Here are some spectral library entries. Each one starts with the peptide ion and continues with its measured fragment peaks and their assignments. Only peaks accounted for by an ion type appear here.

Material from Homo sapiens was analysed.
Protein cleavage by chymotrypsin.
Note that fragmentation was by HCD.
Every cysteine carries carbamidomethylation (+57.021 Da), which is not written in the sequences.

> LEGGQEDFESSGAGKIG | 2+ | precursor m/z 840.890
186.124 52 internal GK
189.124 13 y2+
215.140 83 a2+
243.110 23 internal GGQ
243.135 67 b2+
245.078 9 internal ED
300.156 17 b3+
314.183 9 internal GAGK
317.219 14 y3+
357.178 8 b4+
372.153 18 internal EGGQ
374.241 41 y4+
445.279 12 y5+
468.211 9 b5-NH3+
485.237 14 b5+
502.300 29 y6+
589.332 33 y7+
614.280 10 b6+
676.365 70 y8+
719.828 9 y15++
729.308 15 b7+
787.398 7 y9-H2O+
803.376 10 b16++
805.408 44 y9+
831.886 9 precursor-H2O++
952.476 52 y10+
1005.419 11 b9+
1067.504 75 y11+
1178.535 14 y12-H2O+
1196.546 77 y12+
1324.606 13 y13+
1363.617 18 y14-H2O+
1381.625 18 y14+
1438.648 100 y15+
1567.691 8 y16+
Confidence: near certain, 99%

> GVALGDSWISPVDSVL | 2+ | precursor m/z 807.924
157.097 41 b2+
159.092 39 immonium W
228.135 100 b3+
231.170 39 y2+
312.156 98 internal PVD
313.224 24 a4+
341.219 29 b4+
357.178 34 internal ALGD
399.188 93 internal SPVD
513.268 28 b6+
600.300 32 b7+
629.351 81 y6+
716.383 65 y7+
758.387 29 a8+
768.371 31 b8-H2O+
786.380 63 b8+
881.454 61 b9-H2O+
899.464 100 b9+
968.483 35 b10-H2O+
986.495 74 b10+
1366.660 51 b14-H2O+
Confidence: near certain, 99%

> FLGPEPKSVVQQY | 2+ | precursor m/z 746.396
136.076 18 immonium Y
182.082 32 y1+
233.165 70 a2+
261.160 31 b2+
284.125 16 internal GPE
292.130 67 y2-H2O+
293.114 61 y2-NH3+
310.141 36 y2+
420.189 30 y3-H2O+
421.173 22 y3-NH3+
511.326 28 internal PKSVV
544.278 14 b5+
639.384 38 internal PKSVVQ
931.491 15 y8-NH3+
948.518 26 y8+
955.527 50 b9+
1054.596 100 b10+
1182.655 76 b11+
1214.609 16 y11-NH3+
1231.635 29 y11+
Confidence: near certain, 99%